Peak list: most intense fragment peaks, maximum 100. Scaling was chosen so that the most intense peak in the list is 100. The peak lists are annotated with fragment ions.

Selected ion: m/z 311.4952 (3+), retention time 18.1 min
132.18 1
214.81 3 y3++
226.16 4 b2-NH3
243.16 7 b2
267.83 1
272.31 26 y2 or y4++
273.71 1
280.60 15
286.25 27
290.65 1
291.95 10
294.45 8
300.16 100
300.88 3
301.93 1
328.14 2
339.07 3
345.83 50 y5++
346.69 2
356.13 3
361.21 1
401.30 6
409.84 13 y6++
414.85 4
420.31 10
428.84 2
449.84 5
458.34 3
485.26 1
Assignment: NQFDRPR (98%)
Molecular formula: C39H61N15O12 | Theoretical neutral mass: 931.4624 Da | Share of listed intensity explained: 33% | Cleavages seen: 3 of 6 | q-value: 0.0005 | Organism: Mycobacterium tuberculosis | Order taken from the database: F3-D4, R5-R7

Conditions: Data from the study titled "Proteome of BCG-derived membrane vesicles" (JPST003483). The origin of the sample is Mycobacterium tuberculosis variant bovis BCG. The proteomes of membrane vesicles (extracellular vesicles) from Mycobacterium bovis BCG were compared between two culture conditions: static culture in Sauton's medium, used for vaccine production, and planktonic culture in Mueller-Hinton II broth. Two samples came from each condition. The sample: strain: BCG; material: membrane vesicles; extract: SDS-PAGE in-gel tryptic digest. Cleavage enzyme: trypsin. Tandem mass spectra were obtained on LTQ Orbitrap Velos Pro. MS2 resolution: low (0.5 m/z tolerance).